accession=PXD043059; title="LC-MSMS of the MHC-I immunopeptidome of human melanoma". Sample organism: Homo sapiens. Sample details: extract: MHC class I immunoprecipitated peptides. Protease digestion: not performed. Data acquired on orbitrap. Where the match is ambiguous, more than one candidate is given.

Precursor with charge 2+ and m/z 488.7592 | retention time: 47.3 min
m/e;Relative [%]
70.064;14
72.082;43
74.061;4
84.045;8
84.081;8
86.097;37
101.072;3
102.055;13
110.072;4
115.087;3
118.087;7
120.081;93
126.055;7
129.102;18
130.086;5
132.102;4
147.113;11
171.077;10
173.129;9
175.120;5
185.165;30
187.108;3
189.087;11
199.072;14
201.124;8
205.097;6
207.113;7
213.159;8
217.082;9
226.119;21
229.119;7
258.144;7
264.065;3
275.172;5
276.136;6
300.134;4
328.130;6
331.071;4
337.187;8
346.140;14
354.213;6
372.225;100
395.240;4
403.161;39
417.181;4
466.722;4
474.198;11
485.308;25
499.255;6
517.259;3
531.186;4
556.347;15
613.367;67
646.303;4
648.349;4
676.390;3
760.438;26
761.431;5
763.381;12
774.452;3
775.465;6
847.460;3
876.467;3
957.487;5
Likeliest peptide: ESFGALPQK
Certainty: almost certain, 99%
PTMs: none
Calculated monoisotopic mass: 975.5025 Da
Matched intensity: 70%
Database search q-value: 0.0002
Source protein: Formin-1 (FMN1, Q68DA7)
Residues: 167-175
Neutral mass: 975.504 Da
Order taken from the database: E1-S2
Ion assignments:
70.06 immonium P
84.05 immonium E-H2O
84.08 immonium K-NH3
86.10 immonium L/I
101.07 immonium Q
102.06 a1+
120.08 immonium F
129.10 y1-H2O+
130.09 y1-NH3+
147.11 y1+
189.09 a2+
199.07 b2-H2O+
205.10 FG internal
217.08 b2+
226.12 PQ internal
258.14 y2-NH3+
275.17 y2+
276.14 FGA internal
346.14 b3-H2O+
354.21 y3-H2O+
372.23 y3+
403.16 b4-H2O+
474.20 b5-H2O+
485.31 y4+
556.35 y5+
613.37 y6+
760.44 y7+